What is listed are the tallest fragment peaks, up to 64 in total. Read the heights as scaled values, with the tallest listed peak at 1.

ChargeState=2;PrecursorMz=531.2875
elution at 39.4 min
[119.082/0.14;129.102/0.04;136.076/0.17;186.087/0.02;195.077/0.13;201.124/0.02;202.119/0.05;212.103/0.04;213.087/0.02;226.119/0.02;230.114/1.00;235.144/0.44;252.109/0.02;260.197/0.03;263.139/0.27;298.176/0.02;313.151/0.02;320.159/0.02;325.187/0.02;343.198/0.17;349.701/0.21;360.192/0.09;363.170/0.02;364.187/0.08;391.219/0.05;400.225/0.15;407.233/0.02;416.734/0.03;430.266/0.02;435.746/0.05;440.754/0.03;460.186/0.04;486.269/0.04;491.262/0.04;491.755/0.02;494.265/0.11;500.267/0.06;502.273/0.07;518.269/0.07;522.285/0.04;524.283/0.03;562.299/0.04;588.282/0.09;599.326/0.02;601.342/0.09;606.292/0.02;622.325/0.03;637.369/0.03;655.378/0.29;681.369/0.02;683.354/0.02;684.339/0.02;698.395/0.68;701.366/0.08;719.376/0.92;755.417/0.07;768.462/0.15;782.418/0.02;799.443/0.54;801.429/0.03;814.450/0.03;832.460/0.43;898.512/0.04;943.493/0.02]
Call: TQLPQSM(+15.99)KI
Match confidence: 99%
Mods: oxidation on M7
Molecular formula: C45H80N12O15S
Calculated monoisotopic mass: 1060.5587 Da
Precursor mass error: +1.7 ppm
Bond coverage: 6 of 8
Protein match: Short transient receptor potential channel 4-associated protein (TRPC4AP, Q8TEL6)
Species: Homo sapiens
Measured neutral mass: 1060.560 Da
Order taken from the database: T1-Q2, K8-I9
Peak identities: 260.20: y2 | 407.23: y3 | 494.27: y4 | 622.33: y5 | 719.38: y6 | 360.19: y6(2+) | 832.46: y7 | 416.73: y7(2+) | 230.11: b2 | 343.20: b3 | 430.27: y4-64 | 655.38: y6-64 | 701.37: y6-18 | 768.46: y7-64 | 814.45: y7-18 | 943.49: y8-17 | 212.10: b2-18 | 213.09: b2-17 | 325.19: b3-18 | 202.12: a2 | 522.29: precursor-18(2+) | 226.12: PQ internal | 313.15: PQS internal | 363.17: SM(+15.99)K internal | 460.19: PQSM(+15.99) internal | 588.28: PQSM(+15.99)K internal

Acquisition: The biological material was derived from Homo sapiens. Recorded for this sample: extract: HLA-I bound peptides (immunoprecipitation). The peptides were not produced by a protease digestion step. Mass spectrometer: Orbitrap Fusion Lumos. Fragmentation method: HCD.